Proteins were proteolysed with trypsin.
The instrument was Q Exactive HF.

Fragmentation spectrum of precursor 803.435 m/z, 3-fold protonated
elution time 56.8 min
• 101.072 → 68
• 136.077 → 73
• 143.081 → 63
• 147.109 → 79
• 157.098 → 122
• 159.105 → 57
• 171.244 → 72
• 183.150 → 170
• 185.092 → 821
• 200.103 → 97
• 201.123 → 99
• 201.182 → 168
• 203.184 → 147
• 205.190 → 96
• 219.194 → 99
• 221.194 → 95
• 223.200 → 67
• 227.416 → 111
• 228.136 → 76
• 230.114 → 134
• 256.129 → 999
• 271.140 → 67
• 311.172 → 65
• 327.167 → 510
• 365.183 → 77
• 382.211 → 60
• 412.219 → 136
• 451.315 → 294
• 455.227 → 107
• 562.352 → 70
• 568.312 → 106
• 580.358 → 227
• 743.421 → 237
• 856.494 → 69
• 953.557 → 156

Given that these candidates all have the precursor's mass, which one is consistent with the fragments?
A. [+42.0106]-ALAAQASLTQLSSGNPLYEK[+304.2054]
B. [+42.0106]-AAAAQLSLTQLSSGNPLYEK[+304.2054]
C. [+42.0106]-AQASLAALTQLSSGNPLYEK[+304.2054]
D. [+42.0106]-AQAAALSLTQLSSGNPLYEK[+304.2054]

B: [+42.0106]-AAAAQLSLTQLSSGNPLYEK[+304.2054]. For the b and y ions, the match counts are 6 for A, 10 for B, 5 for C and 7 for D.

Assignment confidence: firm
Peak labels: 256.129 -> b3, 185.092 -> b2, 327.167 -> b4, 451.315 -> y1, 743.421 -> y3, 580.358 -> y2, 953.557 -> y5, 230.114 -> int TQ, 157.098 -> a2, 455.227 -> b5, 568.312 -> b6, 201.123 -> int LS, 200.103 -> int AQ, 228.136 -> a3, 136.077 -> immonium Y, 562.352 -> y2-18, 856.494 -> y4, 101.072 -> immonium Q, 271.140 -> int AAQ, 143.081 -> int AA, 382.211 -> int GNPL